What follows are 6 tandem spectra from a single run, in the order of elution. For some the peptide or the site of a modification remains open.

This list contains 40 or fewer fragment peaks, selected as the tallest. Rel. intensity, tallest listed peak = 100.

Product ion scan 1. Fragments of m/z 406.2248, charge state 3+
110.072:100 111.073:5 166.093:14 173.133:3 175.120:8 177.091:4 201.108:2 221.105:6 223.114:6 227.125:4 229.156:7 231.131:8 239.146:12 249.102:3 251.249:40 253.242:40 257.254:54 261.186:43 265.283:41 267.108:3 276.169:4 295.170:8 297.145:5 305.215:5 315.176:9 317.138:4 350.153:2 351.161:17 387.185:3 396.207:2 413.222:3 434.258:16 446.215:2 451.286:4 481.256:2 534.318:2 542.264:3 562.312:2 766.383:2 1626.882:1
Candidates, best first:
- (+304.21)-EQLEHTR [0.99]
Assignments: {"175.120": "y1", "276.169": "y2", "413.222": "y3", "542.264": "y4", "434.258": "b1", "562.312": "b2", "766.383": "y6-NH3", "534.318": "a2", "110.072": "immonium H", "305.215": "tag ion"}

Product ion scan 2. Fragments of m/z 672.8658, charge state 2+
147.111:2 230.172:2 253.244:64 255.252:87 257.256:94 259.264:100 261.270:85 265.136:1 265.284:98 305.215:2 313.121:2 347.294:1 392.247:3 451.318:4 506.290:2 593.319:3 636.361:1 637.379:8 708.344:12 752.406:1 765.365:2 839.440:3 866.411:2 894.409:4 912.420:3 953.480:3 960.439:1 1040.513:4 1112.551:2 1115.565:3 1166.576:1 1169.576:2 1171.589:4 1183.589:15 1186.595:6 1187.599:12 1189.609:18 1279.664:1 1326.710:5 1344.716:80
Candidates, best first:
- (+304.21)-SNSDGEK(+304.21) [0.90]
Assignments: {"451.318": "y1", "637.379": "y3", "752.406": "y4", "839.440": "y5", "953.480": "y6", "392.247": "b1", "506.290": "b2", "593.319": "b3", "708.344": "b4", "765.365": "b5", "894.409": "b6", "866.411": "a6", "1344.716": "prec", "305.215": "tag ion"}

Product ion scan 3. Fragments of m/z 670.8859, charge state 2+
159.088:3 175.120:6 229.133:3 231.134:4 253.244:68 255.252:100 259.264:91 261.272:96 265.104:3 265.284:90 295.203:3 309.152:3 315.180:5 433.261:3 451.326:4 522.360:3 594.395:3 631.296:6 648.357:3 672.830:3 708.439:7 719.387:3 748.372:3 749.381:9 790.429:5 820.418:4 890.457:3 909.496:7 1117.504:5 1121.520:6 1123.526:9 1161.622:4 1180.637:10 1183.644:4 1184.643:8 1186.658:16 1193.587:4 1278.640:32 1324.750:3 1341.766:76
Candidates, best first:
- (+304.21)-QAEDAAK(+304.21) [0.90]
Assignments: {"451.326": "y1", "522.360": "y2", "748.372": "b4", "890.457": "b6"}

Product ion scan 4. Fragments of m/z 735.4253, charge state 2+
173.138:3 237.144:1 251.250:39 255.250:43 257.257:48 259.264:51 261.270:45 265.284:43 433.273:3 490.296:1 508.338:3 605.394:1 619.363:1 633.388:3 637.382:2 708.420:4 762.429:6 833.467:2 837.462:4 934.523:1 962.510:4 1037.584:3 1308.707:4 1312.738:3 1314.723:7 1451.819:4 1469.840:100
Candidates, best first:
- (+304.21)-QTVEAEGK(+304.21) [0.90]
Assignments: {"508.338": "y2", "637.382": "y3", "708.420": "y4", "837.462": "y5", "1037.584": "y7", "433.273": "b1", "633.388": "b3", "762.429": "b4", "833.467": "b5", "962.510": "b6", "605.394": "a3", "1469.840": "prec"}

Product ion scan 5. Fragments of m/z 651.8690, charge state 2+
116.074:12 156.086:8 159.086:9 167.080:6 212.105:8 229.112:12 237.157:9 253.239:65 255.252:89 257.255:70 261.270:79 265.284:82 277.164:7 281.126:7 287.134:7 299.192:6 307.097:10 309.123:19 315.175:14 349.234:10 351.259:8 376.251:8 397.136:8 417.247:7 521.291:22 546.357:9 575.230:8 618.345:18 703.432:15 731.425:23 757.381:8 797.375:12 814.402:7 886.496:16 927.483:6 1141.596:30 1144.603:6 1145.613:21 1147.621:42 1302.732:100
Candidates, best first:
- (+304.21)-ALGPGGELER [0.90]
Assignments: {"417.247": "y3", "757.381": "y7", "814.402": "y8", "927.483": "y9", "376.251": "b1", "546.357": "b3", "886.496": "b7", "287.134": "y2-NH3", "797.375": "y8-NH3", "1302.732": "prec"}

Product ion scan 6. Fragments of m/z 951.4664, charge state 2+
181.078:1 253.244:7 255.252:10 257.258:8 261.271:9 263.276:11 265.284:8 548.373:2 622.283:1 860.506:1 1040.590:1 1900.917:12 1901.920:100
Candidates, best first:
- (+304.21)-LEEALTDC(+57.02)QSEFR [0.60]
- something else [0.40]
Assignments: {"860.506": "b5", "1901.920": "prec"}

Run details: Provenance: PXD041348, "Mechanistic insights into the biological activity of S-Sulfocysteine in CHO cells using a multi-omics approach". The sample was sourced from Cricetulus griseus. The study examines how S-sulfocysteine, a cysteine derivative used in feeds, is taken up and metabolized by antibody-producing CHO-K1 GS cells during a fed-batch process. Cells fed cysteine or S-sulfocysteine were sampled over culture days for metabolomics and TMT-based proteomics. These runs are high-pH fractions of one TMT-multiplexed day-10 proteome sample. Cell pellets lysed in RIPA, reduced/alkylated, on-bead trypsin digestion (KingFisher), TMTpro 16plex labeling, mixed, high-pH reversed-phase fractionation; nanoLC on Aurora C18 column with timsTOF Pro in DDA-PASEF positive mode. Recorded for this sample: run type: fraction series; strain: CHO-K1 GS; material: cells; extract: tryptic peptides, high pH reversed-phase fraction; fraction: fraction 1. Proteins were subjected to digestion with trypsin. Data acquired on timsTOF Pro.